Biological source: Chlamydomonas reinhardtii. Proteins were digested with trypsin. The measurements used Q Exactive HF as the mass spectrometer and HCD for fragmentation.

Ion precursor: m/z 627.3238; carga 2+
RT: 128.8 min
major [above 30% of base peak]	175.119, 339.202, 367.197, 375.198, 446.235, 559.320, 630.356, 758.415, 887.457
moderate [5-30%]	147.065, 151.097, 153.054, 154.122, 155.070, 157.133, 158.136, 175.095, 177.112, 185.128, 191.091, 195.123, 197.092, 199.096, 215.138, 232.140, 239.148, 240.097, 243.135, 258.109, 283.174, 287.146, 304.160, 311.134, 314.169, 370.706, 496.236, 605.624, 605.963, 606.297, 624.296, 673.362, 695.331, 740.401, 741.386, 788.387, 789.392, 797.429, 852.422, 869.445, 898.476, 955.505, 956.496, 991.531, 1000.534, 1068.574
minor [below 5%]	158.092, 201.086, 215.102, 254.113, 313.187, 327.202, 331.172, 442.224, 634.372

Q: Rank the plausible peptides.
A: (-17.03)-QAALEQALAAER 0.99

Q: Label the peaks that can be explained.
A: {"758.42": "y7", "630.36": "y6", "887.46": "y8", "446.24": "y4", "559.32": "y5", "175.12": "y1", "339.20": "a4", "367.20": "b4", "375.20": "y3", "695.33": "b7", "741.39": "y7-NH3", "496.24": "b5", "185.13": "internal AL", "243.14": "internal LE", "157.13": "internal AL-CO", "869.45": "y8-H2O", "304.16": "y2", "740.40": "y7-H2O", "240.10": "internal EQ-H2O", "1000.53": "y9", "370.71": "y7-H2O++", "314.17": "internal ALE", "624.30": "b6", "215.14": "internal LE-CO", "258.11": "internal EQ", "254.11": "b3", "327.20": "internal ALAA", "313.19": "internal QAL", "201.09": "internal AE", "158.09": "y1-NH3"}